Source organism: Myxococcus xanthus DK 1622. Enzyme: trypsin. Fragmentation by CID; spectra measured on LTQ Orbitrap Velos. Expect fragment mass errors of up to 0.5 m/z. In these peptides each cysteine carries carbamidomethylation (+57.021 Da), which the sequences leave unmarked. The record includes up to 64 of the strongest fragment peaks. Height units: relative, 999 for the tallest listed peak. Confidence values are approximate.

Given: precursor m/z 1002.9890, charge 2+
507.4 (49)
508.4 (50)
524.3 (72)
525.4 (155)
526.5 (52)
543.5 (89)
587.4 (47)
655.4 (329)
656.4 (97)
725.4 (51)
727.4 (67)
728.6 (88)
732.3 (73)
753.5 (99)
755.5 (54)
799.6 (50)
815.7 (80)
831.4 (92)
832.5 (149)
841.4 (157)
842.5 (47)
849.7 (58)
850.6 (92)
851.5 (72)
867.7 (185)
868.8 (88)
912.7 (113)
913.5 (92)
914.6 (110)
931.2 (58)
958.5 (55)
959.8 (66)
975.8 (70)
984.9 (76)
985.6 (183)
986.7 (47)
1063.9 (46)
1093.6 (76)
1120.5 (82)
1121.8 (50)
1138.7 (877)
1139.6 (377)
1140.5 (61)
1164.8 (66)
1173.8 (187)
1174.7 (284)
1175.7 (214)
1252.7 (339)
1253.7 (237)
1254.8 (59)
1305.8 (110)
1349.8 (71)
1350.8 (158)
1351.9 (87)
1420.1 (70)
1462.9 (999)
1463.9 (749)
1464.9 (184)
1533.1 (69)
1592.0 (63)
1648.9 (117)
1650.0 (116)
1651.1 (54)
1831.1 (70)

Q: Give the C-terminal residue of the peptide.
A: Arginine, written R.

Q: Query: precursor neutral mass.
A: The value is 2003.963 Da, the product of (m/z − 1.00728) and 2.

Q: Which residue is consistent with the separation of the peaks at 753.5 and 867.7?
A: They sit 114.2 apart, and that matches asparagine (N) (residue mass 114.0).

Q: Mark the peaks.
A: y3 (524.3) | y4 (655.4) | y5 (841.4) | y6 (912.7) | y8 (1138.7) | y9 (1252.7) | y11 (1462.9) | y12 (1592.0) | y13 (1648.9) | b6 (543.5) | b8 (753.5) | b9 (867.7) | b11 (1093.6) | b12 (1164.8) | b13 (1350.8) | b16 (1831.1) | y3-NH3 (507.4) | y8-H2O (1120.5) | b6-H2O (525.4) | b9-H2O (849.7) | b9-NH3 (850.6) | b6-H2O iso1 (526.5) | y4 iso1 (656.4) | y5 iso1 (842.5) | b9 iso1 (868.8) | y8 iso1 (1139.6) | y9 iso1 (1253.7) | b13 iso1 (1351.9) | y11 iso1 (1463.9) | y13 iso1 (1650.0)

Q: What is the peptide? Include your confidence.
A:
1. LGSVGEPINPEAWMWYR (confident)

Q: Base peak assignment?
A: Ion y11 is the peak at m/z 1462.9: the last 11 residues (PINPEAWMWYR), charge 1+.

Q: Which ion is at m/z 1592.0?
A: The peak at m/z 1592.0 belongs to y12, i.e. the last 12 residues (EPINPEAWMWYR), charge 1+.